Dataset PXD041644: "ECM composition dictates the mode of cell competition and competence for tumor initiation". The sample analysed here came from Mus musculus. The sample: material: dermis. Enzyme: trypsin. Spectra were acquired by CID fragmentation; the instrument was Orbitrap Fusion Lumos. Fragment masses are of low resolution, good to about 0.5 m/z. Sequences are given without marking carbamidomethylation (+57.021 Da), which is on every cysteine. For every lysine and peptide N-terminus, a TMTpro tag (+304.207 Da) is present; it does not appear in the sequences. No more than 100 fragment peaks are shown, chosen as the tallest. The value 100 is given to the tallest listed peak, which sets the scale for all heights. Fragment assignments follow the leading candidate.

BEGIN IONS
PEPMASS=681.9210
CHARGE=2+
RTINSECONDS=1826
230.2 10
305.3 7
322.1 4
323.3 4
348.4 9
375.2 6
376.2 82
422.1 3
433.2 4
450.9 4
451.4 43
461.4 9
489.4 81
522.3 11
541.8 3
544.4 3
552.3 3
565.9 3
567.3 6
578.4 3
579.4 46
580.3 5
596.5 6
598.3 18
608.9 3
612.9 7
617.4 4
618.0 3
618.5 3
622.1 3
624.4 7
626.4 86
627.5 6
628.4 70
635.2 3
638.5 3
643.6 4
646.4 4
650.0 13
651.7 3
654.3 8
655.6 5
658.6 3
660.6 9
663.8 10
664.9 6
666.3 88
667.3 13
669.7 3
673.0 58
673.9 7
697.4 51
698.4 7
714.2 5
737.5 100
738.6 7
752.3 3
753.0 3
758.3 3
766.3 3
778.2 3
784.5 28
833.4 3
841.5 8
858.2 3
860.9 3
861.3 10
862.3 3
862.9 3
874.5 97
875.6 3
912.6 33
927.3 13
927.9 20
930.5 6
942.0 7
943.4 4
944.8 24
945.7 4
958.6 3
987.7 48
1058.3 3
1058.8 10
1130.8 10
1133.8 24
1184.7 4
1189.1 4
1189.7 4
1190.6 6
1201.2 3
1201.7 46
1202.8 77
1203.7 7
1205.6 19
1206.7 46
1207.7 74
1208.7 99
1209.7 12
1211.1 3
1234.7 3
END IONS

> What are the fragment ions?
451.4 -> y1; 522.3 -> y2; 579.4 -> y3; 666.3 -> y4; 737.5 -> y5; 874.5 -> y6; 987.7 -> y7; 376.2 -> b1; 489.4 -> b2; 626.4 -> b3; 697.4 -> b4; 784.5 -> b5; 841.5 -> b6; 912.6 -> b7; 348.4 -> a1; 461.4 -> a2; 598.3 -> a3; 673.0 -> p-H2O 2+; 580.3 -> y3 13C; 627.5 -> b3 13C; 667.3 -> y4 13C; 698.4 -> b4 13C; 738.6 -> y5 13C; 875.6 -> y6 13C

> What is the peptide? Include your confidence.
ALHASGAK
Reliability: secure

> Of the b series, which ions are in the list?
b1, b2, b3, b4, b5, b6 and b7.

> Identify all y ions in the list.
y1, y2, y3, y4, y5, y6 and y7.

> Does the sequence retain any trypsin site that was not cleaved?
Zero.